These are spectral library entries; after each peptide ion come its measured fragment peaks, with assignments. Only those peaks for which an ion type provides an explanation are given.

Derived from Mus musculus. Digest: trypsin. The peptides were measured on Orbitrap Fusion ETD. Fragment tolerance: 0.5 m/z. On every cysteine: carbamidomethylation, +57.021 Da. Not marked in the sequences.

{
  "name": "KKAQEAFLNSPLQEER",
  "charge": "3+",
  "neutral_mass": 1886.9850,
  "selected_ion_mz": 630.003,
  "ions": [[386.3, 32, "y6^2"], [458.9, 24, "b8^2"], [559.5, 69, "b10^2"], [561.3, 24, "y4"], [616.9, 28, "y10^2"], [728.5, 23, "b13^2"], [771.3, 100, "y6"], [772.3, 54, "y6 M+1"], [793.1, 19, "b14^2"], [803.5, 21, "b7"], [858.4, 30, "y7"], [859.4, 19, "y7 M+1"], [916.4, 18, "b8"], [972.5, 37, "y8"], [973.5, 18, "y8 M+1"]]
}
Confidence in the match: almost certain, 99%

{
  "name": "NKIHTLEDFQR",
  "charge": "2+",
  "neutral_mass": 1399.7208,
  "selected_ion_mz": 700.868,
  "ions": [[450.3, 35, "y3"], [691.5, 100, "prec-H2O^2"], [807.4, 20, "y6"], [836.3, 20, "b7"], [908.4, 33, "y7"], [909.5, 16, "y7 M+1"], [951.4, 23, "b8"], [1045.5, 88, "y8"], [1046.5, 37, "y8 M+1"], [1158.6, 25, "y9"], [1159.5, 20, "y9 M+1"]]
}
Confidence in the match: almost certain, 99%